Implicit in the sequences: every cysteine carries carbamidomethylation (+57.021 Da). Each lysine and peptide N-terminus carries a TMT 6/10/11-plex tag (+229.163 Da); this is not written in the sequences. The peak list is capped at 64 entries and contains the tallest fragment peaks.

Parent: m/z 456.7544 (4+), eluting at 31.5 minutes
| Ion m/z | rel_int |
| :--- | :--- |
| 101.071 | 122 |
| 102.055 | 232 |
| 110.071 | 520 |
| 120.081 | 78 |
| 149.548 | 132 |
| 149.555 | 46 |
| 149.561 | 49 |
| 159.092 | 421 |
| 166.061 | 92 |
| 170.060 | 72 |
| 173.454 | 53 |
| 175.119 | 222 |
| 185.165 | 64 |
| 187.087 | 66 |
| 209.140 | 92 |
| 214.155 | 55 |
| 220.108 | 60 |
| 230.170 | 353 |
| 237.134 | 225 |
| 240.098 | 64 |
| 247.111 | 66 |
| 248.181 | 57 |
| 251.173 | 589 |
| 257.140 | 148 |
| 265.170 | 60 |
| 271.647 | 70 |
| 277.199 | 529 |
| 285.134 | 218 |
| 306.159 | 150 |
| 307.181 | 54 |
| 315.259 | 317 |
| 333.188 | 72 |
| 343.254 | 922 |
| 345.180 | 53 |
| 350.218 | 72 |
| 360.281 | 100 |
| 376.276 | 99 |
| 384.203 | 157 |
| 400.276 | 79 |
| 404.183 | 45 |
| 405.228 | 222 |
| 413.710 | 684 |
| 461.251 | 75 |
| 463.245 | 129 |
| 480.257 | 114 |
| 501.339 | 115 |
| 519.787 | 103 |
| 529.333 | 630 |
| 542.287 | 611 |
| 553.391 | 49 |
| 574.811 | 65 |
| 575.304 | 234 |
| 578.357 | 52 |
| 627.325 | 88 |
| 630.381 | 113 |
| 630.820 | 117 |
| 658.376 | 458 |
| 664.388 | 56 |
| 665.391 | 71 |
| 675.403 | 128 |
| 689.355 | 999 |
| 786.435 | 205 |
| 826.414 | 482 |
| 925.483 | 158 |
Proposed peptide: LWEQLVHFHVMR
Confidence: 0.99
Other contenders: -
Mods: only the fixed ones | Calculated monoisotopic mass: 1822.9868 Da | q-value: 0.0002 | Species: Homo sapiens
Ions assigned: 175.12 = y1, 306.16 = y2, 405.23 = y3, 542.29 = y4, 271.65 = y4 2+, 689.36 = y5, 345.18 = y5 2+, 826.41 = y6, 413.71 = y6 2+, 925.48 = y7, 463.25 = y7 2+, 519.79 = y8 2+, 343.25 = b1, 529.33 = b2, 658.38 = b3, 786.44 = b4, 575.30 = y9-NH3 2+, 315.26 = a1, 501.34 = a2, 630.38 = a3, 209.14 = internal VH-CO, 237.13 = internal VH, 257.14 = internal HF-CO, 285.13 = internal HF, 350.22 = internal LVH, 384.20 = internal VHF, 101.07 = immonium Q, 102.06 = immonium E, 110.07 = immonium H, 120.08 = immonium F, 159.09 = immonium W, 230.17 = whole tag

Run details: Sampled organism(s): Homo sapiens. Sample conditions: material: sperm from semen; clinical group: normal. Digest: trypsin. Spectra were recorded on Orbitrap Fusion using HCD fragmentation.